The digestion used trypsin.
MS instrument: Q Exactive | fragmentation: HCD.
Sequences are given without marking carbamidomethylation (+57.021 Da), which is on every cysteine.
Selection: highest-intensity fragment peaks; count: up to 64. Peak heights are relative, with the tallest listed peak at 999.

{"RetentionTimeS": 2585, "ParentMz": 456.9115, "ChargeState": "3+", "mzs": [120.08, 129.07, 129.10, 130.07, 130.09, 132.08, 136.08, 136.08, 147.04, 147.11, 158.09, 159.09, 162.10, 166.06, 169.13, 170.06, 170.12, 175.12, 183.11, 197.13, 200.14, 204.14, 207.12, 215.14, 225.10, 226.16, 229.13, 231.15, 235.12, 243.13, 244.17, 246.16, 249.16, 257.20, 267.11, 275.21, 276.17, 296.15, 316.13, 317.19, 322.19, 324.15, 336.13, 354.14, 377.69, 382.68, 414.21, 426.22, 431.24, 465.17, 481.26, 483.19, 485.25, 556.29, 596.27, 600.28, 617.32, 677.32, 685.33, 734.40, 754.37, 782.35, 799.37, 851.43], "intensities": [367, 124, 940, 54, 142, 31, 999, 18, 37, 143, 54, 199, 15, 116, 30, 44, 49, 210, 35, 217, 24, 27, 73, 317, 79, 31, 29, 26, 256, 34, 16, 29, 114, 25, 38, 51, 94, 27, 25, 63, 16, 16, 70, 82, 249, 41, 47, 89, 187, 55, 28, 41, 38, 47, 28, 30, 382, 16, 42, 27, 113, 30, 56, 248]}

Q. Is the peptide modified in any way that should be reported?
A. None.

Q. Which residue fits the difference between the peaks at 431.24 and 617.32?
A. Observed 186.08, residue mass 186.08, matched to tryptophan (W).

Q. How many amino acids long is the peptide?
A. 11 residues in total.

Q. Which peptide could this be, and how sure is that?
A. EIFKPHWNAAR
Posterior probability: 99%

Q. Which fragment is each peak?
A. y1 +R at 175.12; y2 +A at 246.16; y3 +A at 317.19; y4 +N at 431.24; y5 +W at 617.32; y6 +H at 754.37; y6++ at 377.69; y7 +P at 851.43; y7++ at 426.22; b2 +EI at 243.13; y1-NH3 at 158.09; y2-NH3 at 229.13; y4-NH3 at 414.21; y5-NH3 at 600.28; b6-H2O at 734.40; a2 at 215.14; internal PHWNAA at 677.32; imm F at 120.08; imm W at 159.09

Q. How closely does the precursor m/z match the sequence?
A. The expected m/z is 456.9106, making the error +2.1 ppm.